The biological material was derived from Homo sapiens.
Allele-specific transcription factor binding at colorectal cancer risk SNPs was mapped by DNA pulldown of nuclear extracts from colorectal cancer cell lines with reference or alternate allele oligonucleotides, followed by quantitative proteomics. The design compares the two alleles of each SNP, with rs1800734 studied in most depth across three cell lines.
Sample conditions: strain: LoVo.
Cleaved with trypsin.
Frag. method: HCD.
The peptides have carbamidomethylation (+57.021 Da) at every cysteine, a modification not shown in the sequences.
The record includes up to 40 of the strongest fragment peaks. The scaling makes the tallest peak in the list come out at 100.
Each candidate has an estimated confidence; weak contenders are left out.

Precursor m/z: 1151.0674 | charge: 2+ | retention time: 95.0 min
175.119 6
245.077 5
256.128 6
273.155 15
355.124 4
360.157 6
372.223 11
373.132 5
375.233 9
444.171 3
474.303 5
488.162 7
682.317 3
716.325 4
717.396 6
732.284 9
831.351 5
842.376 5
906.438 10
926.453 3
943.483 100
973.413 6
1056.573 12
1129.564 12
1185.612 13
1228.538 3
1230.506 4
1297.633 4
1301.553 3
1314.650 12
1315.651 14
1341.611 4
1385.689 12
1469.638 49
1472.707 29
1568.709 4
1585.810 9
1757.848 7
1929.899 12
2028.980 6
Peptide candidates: {"(carb)-TKVGDGDLSAEEIPENEVSLR": "99%"}
Theoretical neutral mass: 2300.1132 Da; Precursor error: +3.1 ppm; Matched intensity: 70%; Cleavages seen: 14 of 20; Source protein: Ribosomal RNA processing protein 1 homolog B (RRP1B, Q14684); Residues: 237-257; Protein's organism: Homo sapiens
Explained peaks: y1 +R = 175.119 | y3 +SL = 375.233 | y4 +V = 474.303 | y6 +NE = 717.396 | y8 +PE = 943.483 | y9 +I = 1056.573 | y10 +E = 1185.612 | y11 +E = 1314.650 | y12 +A = 1385.689 | y13 +S = 1472.707 | y14 +L = 1585.810 | y16 +GD = 1757.848 | y18 +GD = 1929.899 | y19 +V = 2028.980 | b2 +(carb)-TK = 273.155 | b3 +V = 372.223 | b7 = 716.325 | y8-NH3 = 926.453 | y11-NH3 = 1297.633 | b2-NH3 = 256.128 | b12-NH3 = 1228.538 | b13-NH3 = 1341.611 | internal-ENE-H2O = 355.124 | internal-ENE = 373.132 | y11 isotope = 1315.651